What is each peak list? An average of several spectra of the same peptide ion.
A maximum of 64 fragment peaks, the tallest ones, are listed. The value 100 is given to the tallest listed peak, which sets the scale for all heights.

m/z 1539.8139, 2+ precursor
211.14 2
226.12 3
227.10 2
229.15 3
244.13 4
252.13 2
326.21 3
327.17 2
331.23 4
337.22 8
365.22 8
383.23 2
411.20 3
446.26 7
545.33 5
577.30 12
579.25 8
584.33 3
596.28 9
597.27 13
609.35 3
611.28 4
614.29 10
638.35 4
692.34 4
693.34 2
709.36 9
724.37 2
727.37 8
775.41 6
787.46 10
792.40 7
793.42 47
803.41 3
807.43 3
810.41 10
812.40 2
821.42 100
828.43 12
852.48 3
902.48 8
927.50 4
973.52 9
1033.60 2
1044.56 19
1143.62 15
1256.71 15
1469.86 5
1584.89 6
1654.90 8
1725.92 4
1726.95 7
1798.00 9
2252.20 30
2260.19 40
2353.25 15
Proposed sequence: GSVGAGNAITPEEVAAADLVIVAADIEVDLAK
Certainty: high
Lower-ranked matches: none close
Calculated mass: 3077.6132 Da
Bond coverage: 13 of 31
Order not shown by the fragments: G1-V3, G4-A8, P11-V20, I26-E27, L30-K32
Matched peaks: y10 = 1044.56, y12 = 1256.71, y11 = 1143.62, b8-NH3 = 597.27, b10 = 828.43, y7 = 787.46, b10-H2O = 810.41, b8 = 614.29, b8-H2O = 596.28, y9 = 973.52, b9-H2O = 709.36, b9 = 727.37, y8 = 902.48, y4 = 446.26, y5 = 545.33, y3 = 331.23, b3 = 244.13, b3-H2O = 226.12, b6-H2O = 411.20, int(AITP) = 383.23

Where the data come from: Organism: Escherichia coli. Peptides were fragmented with HCD.